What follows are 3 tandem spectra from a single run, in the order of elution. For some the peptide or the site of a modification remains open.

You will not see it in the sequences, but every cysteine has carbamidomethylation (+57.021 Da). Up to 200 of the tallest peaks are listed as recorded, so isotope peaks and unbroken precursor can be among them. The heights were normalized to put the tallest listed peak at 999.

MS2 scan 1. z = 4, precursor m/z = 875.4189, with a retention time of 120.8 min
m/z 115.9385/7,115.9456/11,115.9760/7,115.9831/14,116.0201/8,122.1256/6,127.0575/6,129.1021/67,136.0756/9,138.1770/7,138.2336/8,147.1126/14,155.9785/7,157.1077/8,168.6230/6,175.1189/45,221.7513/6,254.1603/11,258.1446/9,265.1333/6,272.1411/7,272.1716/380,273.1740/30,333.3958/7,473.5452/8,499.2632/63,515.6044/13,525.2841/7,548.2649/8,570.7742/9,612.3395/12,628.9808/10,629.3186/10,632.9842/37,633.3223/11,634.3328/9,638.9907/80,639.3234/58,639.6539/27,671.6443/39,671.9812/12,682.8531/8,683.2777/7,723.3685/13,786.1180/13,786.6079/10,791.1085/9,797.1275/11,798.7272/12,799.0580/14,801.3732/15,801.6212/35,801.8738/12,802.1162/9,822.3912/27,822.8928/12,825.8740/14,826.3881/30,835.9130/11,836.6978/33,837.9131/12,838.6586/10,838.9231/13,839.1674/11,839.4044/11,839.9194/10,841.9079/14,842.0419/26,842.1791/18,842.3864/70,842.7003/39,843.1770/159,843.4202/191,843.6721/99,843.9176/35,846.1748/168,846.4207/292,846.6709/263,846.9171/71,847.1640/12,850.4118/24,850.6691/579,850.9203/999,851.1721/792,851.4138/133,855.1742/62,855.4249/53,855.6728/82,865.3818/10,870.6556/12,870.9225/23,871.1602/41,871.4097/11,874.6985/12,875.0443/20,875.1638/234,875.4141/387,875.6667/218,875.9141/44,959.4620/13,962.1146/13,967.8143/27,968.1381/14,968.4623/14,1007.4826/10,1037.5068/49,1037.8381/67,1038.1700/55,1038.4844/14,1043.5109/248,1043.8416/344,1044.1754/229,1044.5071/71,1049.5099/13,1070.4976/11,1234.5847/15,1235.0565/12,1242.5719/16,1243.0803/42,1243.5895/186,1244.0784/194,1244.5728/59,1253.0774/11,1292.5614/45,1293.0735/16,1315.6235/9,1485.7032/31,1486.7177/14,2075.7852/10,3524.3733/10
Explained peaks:
175.12  y1
272.17  y2
548.26  y15+++
671.64  y19+++
1243.59  y24++
499.26  b4
612.34  b5
1485.70  b15
723.37  b21+++
798.73  b23+++
157.11  y1-H2O
254.16  y2-H2O
525.28  y5-H3PO4
1234.58  y24-H2O++
1235.06  y24-NH3++
1315.62  y27-H3PO4++
855.42  b18-NH3++
850.67  p-H3PO4++++
870.66  p-H2O++++
870.92  p-NH3++++
875.16  p++++
258.14  int. GSL
273.17  y2 isotope
671.98  y19+++ isotope
799.06  b23+++ isotope
850.92  p-H3PO4++++ isotope
851.17  p-H3PO4++++ 2nd isotope
875.41  p++++ isotope
875.67  p++++ 2nd isotope
875.91  p++++ 3rd isotope
1486.72  b15 isotope
Top candidate: RVQDLSAGGQGSLTDSGPERRPEGPGAQAPSS[Phospho]PR isolated at M+1 - 0.55

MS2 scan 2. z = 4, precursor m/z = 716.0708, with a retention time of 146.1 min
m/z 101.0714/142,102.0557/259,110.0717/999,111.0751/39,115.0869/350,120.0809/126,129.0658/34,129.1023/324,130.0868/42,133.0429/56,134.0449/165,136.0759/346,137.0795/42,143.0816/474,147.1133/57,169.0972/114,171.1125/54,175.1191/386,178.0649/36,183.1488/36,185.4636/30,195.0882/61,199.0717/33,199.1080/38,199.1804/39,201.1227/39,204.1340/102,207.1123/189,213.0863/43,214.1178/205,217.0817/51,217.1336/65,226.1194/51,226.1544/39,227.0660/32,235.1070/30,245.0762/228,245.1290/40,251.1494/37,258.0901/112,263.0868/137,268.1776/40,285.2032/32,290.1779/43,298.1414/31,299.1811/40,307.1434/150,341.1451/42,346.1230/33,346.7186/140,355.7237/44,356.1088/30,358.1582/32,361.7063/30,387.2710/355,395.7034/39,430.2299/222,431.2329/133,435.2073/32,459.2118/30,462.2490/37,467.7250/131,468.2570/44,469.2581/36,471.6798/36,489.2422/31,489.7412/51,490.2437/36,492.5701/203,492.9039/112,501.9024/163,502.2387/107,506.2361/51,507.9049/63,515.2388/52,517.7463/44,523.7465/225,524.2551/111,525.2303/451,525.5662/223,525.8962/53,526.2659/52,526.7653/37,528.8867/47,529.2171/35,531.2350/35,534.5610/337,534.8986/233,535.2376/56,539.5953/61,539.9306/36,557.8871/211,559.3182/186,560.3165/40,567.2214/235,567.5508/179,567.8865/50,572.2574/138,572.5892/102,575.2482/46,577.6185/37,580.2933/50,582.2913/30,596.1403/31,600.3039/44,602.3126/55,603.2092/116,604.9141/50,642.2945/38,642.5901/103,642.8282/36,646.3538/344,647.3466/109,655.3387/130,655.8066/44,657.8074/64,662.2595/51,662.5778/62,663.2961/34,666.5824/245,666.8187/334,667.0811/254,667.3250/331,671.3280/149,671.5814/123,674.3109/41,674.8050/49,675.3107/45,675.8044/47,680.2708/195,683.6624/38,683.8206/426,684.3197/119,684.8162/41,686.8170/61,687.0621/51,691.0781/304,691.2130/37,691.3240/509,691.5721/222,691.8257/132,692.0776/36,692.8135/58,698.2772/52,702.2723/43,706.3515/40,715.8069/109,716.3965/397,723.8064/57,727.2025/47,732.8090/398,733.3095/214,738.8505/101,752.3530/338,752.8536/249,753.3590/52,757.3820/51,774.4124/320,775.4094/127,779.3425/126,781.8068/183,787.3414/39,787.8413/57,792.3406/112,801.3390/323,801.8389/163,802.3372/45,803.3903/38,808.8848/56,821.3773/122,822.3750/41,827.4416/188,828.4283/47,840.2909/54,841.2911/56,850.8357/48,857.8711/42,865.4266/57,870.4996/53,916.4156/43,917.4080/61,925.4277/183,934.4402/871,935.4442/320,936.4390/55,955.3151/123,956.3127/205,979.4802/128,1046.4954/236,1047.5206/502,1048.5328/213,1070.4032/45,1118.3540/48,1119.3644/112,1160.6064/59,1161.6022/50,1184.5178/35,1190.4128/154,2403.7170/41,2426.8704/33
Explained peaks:
147.11  y1
307.14  y2
435.21  y3
506.24  y4
706.35  y6
821.38  y7
1046.50  y9
523.75  y9++
698.28  b6
925.43  b8
129.10  y1-H2O
130.09  y1-NH3
515.24  y9-NH3++
787.84  y14-NH3++
600.30  b6-H3PO4
680.27  b6-H2O
779.34  b7-H2O
827.44  b8-H3PO4
691.32  p-H3PO4++++
101.07  immonium Q
102.06  immonium E
133.04  immonium C(cam)
691.57  p-H3PO4++++ isotope
691.83  p-H3PO4++++ 2nd isotope
692.08  p-H3PO4++++ 3rd isotope
822.38  y7 isotope
Top candidate: RIS[Phospho]SSSVQPCSEEVSTPQDSLAQCK isolated at M+1 - 0.20 or RISS[Phospho]SSVQPCSEEVSTPQDSLAQCK isolated at M+1 - 0.20 or RISSS[Phospho]SVQPCSEEVSTPQDSLAQCK isolated at M+1 - 0.10

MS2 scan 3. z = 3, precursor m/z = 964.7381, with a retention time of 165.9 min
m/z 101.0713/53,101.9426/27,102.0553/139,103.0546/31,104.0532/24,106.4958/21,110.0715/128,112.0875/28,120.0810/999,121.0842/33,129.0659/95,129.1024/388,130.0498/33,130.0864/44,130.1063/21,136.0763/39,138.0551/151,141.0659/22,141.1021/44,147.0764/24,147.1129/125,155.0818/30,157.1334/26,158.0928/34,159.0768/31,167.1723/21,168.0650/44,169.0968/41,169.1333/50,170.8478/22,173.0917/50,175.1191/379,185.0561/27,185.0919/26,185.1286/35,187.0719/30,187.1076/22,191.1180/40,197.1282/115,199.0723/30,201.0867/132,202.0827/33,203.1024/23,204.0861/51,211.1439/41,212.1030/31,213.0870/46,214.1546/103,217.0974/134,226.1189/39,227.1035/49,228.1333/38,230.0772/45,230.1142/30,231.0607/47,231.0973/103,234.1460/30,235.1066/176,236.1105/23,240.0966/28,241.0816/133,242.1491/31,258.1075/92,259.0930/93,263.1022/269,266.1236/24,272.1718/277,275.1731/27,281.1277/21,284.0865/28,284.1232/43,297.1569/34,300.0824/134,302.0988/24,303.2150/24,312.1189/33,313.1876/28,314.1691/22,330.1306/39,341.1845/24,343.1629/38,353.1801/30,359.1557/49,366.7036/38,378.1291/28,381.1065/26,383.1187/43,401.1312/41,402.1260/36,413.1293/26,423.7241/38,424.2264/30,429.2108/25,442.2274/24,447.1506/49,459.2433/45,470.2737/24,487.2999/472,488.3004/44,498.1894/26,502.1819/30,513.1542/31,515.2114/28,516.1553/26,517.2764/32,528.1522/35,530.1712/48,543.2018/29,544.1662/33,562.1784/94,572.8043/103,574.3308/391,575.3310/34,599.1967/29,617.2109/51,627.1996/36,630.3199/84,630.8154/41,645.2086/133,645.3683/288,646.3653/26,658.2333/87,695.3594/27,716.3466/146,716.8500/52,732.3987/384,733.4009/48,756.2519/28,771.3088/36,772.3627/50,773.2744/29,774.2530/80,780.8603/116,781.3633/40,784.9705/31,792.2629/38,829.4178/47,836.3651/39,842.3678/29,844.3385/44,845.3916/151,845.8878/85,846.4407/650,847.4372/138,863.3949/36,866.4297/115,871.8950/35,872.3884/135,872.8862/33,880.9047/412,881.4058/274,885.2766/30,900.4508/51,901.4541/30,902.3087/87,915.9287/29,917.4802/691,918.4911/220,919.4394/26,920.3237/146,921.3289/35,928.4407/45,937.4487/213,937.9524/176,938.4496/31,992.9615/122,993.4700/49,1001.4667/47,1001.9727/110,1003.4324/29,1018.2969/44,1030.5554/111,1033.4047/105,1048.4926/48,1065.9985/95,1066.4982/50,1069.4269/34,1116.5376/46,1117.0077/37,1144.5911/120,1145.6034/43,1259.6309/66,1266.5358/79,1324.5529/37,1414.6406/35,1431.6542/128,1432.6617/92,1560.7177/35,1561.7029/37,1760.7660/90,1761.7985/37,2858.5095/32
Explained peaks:
175.12  y1
303.22  y2
487.30  y4
574.33  y5
645.37  y6
732.40  y7
366.70  y7++
846.44  y8
423.72  y8++
917.48  y9
459.24  y9++
1030.56  y10
572.80  y11++
1259.63  y12
630.32  y12++
716.35  y14++
1560.72  y15
780.86  y15++
845.39  y16++
880.90  y17++
937.45  y18++
1001.47  y19++
1066.00  y20++
263.10  b2
378.13  b3
1018.30  b8
158.09  y1-NH3
470.27  y4-NH3
829.42  y8-NH3
900.45  y9-NH3
1414.64  y14-NH3
871.90  y17-H2O++
872.39  y17-NH3++
928.44  y18-H2O++
992.96  y19-NH3++
447.15  b4-H3PO4
562.18  b5-H3PO4
792.26  b7-H3PO4
920.32  b8-H3PO4
1033.40  b9-H3PO4
235.11  a2
141.07  int. SA-H2O
157.13  int. IA-CO
159.08  int. SA
173.09  int. AE-CO
185.09  int. SP
185.13  int. IA
187.07  int. EG
201.09  int. AE
202.08  int. NS
203.10  int. TE-CO
213.09  int. TE-H2O
214.15  int. QI-CO
228.13  int. NL
230.08  int. DN
230.11  int. EQ-CO
231.06  int. DD
231.10  int. TE
240.10  int. EQ-H2O
241.08  int. EE-H2O
242.15  int. QI
258.11  int. EQ
259.09  int. EE
284.09  int. EGD-H2O
302.10  int. EGD
312.12  int. AEE-H2O
313.19  int. QIA
314.17  int. IAE
330.13  int. AEE
343.16  int. DNL
359.16  int. TEQ
402.13  int. GDDN
442.23  int. EQIA
101.07  immonium Q
102.06  immonium E
112.09  immonium R-NH3
120.08  immonium F
121.08  immonium F isotope
236.11  a2 isotope
424.23  y8++ isotope
488.30  y4 isotope
575.33  y5 isotope
716.85  y14++ isotope
733.40  y7 isotope
781.36  y15++ isotope
845.89  y16++ isotope
847.44  y8 isotope
872.89  y17-NH3++ isotope
881.41  y17++ isotope
901.45  y9-NH3 isotope
918.49  y9 isotope
921.33  b8-H3PO4 isotope
937.95  y18++ isotope
938.45  y18++ 2nd isotope
993.47  y19-NH3++ isotope
1001.97  y19++ isotope
1066.50  y20++ isotope
Top candidate: FDDS[Phospho]DTEQIAEEGDDNLANSASPSKR isolated at M+1 - 0.90 or FDDSDT[Phospho]EQIAEEGDDNLANSASPSKR isolated at M+1 - 0.10
Share of listed intensity explained: 68%

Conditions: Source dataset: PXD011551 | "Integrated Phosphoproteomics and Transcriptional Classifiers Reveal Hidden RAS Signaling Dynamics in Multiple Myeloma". Sample from Homo sapiens. Recorded for this sample: health: multiple myeloma; strain: AMO-1; extract: phosphopeptide enrichment (Fe3+-IMAC). Proteins were subjected to digestion with trypsin. Setup: Q Exactive Plus, HCD.